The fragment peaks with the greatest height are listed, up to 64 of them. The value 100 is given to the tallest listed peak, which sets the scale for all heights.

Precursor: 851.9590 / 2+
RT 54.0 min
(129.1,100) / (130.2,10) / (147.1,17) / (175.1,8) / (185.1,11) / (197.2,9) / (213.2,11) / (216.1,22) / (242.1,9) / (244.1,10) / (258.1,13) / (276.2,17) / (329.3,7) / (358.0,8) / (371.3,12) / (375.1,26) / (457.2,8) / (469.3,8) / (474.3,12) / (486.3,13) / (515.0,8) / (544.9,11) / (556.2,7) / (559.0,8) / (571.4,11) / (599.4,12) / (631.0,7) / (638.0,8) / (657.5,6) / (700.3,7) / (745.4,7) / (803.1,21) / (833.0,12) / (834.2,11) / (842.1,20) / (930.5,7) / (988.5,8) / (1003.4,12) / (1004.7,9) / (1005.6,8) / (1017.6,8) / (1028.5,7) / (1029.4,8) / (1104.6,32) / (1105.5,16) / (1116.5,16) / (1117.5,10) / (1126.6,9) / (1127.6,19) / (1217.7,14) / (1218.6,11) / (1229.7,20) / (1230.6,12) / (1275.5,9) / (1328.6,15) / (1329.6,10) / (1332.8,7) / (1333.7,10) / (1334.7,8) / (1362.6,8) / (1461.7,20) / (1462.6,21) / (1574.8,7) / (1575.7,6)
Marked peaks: 147.1 y1, 276.2 y2, 375.1 y3, 474.3 y4, 700.3 y6, 930.5 y8, 1017.6 y9, 1104.6 y10, 1217.7 y11, 1332.8 y12, 1461.7 y13, 1574.8 y14, 242.1 b2, 371.3 b3, 486.3 b4, 599.4 b5, 1003.4 b9, 1116.5 b10, 559.0 b10(2+), 1229.7 b11, 1328.6 b12, 129.1 y1-H2O, 258.1 y2-H2O, 469.3 b4-NH3, 571.4 a5, 745.4 a7, 1105.5 y10 iso1, 1117.5 b10 iso1, 1218.6 y11 iso1, 1230.6 b11 iso1, 1329.6 b12 iso1, 1462.6 y13 iso1, 1575.7 y14 iso1
Assignment: KIEDISSDDILVVEK
Confidence: confident, 99%
Precursor mass error: -0.1 ppm
Explained intensity: 62%
Bonds covered: 13 of 14
Precursor neutral mass: 1701.903 Da

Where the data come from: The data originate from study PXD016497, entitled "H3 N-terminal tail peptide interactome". This sample is of Xenopus laevis origin. The sample: material: egg extract; extract: biotinylated H3.3 N-terminal tail peptide pull-down, streptavidin beads. Peptides were produced with trypsin as the protease. Acquisition details: instrument Orbitrap Fusion, fragmentation HCD. Low-resolution MS/MS; allow 0.5 m/z on fragment masses.